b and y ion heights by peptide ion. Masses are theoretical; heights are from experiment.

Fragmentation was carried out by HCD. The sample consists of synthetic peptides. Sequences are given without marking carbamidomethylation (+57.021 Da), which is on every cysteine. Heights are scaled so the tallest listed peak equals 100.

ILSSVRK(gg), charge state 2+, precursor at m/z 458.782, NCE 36
227.1754[6] b2
261.1557[4] y1
401.2395[2] b4
417.2568[4] y2
516.3253[3] y3
603.3573[11] y4
690.3893[100] y5
803.4734[35] y6

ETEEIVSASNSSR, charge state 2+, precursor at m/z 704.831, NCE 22
175.1190[2] y1
231.0975[5] b2
262.1510[3] y2
349.1830[4] y3
360.1401[7] b3
463.2259[10] y4
489.1827[21] b4
550.2579[28] y5
589.7860[5] y11++
602.2668[30] b5
621.2951[26] y6
640.3099[1] y12++
701.3352[20] b6
708.3271[100] y7
788.3672[6] b7
807.3955[87] y8
859.4044[4] b8
920.4796[24] y9
946.4364[2] b9
1049.5222[11] y10
1178.5648[6] y11

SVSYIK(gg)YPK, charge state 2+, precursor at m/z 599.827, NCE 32
147.1128[6] y1
187.1077[44] b2
244.1656[27] y2
274.1397[14] b3
381.7291[4] y5++
407.2289[30] y3
437.2031[2] b4
463.2607[3] y6++
506.7767[4] y7++
550.2871[1] b5
649.3668[49] y4
762.4509[46] y5
925.5142[23] y6
1012.5462[100] y7

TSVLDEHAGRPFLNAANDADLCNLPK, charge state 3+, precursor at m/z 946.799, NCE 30
147.1128[14] y1
189.0870[21] b2
244.1656[100] y2
288.1554[21] b3
744.4073[14] y6
769.3915[7] b14++
782.3679[14] b7
859.4342[7] y7
910.4265[7] b9
930.4713[14] y8
990.4821[7] b19++
993.4967[7] y18++
1047.9956[29] b20++
1066.5276[21] b10
1162.0660[7] y21++

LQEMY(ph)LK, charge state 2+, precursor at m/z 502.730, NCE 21
147.1128[3] y1
242.1499[44] b2
260.1969[3] y2
371.1925[7] b3
446.1877[14] y6++
502.2330[17] b4
503.2265[100] y3
634.2670[12] y4
763.3096[52] y5
891.3682[2] y6